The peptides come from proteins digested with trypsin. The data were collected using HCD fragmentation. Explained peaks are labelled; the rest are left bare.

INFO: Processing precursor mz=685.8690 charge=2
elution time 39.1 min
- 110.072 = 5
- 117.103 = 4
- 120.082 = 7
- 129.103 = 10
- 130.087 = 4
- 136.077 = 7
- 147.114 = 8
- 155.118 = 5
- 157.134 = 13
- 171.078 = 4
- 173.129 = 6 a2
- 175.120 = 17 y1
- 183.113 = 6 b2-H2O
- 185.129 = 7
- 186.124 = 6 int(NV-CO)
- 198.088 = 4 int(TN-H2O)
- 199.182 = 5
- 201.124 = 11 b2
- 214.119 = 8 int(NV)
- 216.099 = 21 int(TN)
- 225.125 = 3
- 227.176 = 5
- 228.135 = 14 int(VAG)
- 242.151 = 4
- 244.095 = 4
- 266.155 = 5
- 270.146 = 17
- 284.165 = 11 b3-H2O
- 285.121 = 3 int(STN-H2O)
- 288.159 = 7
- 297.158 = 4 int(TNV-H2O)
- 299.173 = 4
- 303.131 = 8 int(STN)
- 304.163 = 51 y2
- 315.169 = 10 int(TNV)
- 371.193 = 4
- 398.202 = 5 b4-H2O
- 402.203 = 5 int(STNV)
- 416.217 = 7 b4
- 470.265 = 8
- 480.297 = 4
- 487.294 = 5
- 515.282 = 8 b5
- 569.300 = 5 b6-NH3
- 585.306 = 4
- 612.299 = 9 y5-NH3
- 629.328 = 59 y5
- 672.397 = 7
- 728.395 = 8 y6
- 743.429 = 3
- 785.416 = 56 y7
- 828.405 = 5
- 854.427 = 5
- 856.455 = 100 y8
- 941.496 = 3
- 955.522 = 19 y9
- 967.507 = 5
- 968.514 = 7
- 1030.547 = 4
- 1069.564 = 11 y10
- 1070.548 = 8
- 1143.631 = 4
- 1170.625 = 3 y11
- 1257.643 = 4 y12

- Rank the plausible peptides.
  #1 LSTNVAGVPLDER - 0.99